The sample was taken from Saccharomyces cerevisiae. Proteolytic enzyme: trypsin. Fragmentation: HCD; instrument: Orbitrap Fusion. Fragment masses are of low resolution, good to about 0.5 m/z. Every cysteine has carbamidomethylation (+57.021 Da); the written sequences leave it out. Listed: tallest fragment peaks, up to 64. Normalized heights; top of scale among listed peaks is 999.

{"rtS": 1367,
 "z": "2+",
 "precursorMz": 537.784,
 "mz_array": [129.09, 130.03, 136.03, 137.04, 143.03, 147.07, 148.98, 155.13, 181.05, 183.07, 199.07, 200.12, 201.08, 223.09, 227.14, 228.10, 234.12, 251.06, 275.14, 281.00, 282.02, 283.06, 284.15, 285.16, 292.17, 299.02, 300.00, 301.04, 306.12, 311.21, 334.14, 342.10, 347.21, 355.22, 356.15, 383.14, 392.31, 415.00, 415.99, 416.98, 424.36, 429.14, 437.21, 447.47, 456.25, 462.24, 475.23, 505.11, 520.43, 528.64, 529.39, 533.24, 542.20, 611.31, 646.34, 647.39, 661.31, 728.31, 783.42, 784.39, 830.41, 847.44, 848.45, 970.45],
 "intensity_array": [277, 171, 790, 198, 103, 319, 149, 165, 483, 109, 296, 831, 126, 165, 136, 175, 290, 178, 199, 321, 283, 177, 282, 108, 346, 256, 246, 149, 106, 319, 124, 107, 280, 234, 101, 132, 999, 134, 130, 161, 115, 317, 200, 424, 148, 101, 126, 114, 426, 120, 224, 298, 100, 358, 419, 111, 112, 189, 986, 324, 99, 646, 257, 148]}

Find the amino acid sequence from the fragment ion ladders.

The 2+ precursor at m/z 537.784 corresponds to a neutral mass of 1073.553 Da.

y ions read from the C-terminal end; the starting point is water plus a proton (19.018):
y1 147.07: +128.05 = K/Q
y2 234.12: +87.05 = S
y3 347.21: +113.09 = L/I
y4 462.24: +115.03 = D
y5 533.24: +71.00 = A
y6 646.34: +113.10 = L/I
y7 783.42: +137.08 = H
Subtracting the last y ion from MH+: 291.14 = a gap that may be C(+57.02) + M, or K/Q + Y (this step gives no order)

Reading the b ions from the N-terminus, with a proton (1.007) as the start:
b2 292.17: +291.16 = a gap that may be C(+57.02) + M, or K/Q + Y (this step gives no order)
b3 429.14: +136.97 = H
b4 542.20: +113.06 = L/I
b(n) 728.31: +186.11 = a gap that may be W, or A + D, or E + G, or S + V (this step gives no order)
Beyond the last b ion, up to the whole peptide (MH+, less water): 328.24 = an unread stretch

Sequence with mass gaps: [291.16]HLADLS(K/Q). Read L as L or I.

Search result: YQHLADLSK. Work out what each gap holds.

The gap of 291.16 is YQ, calculated 291.122.
The whole peptide comes to 1073.551 Da, against 1073.553 measured.

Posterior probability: 99%
Labelled peaks: 147.07 (y1), 234.12 (y2), 347.21 (y3), 462.24 (y4), 533.24 (y5), 646.34 (y6), 783.42 (y7), 392.31 (y7²⁺), 292.17 (b2), 429.14 (b3), 542.20 (b4), 728.31 (b6), 129.09 (y1-H2O), 275.14 (b2-NH3), 528.64 (parent-H2O²⁺), 647.39 (y6 13C), 784.39 (y7 13C)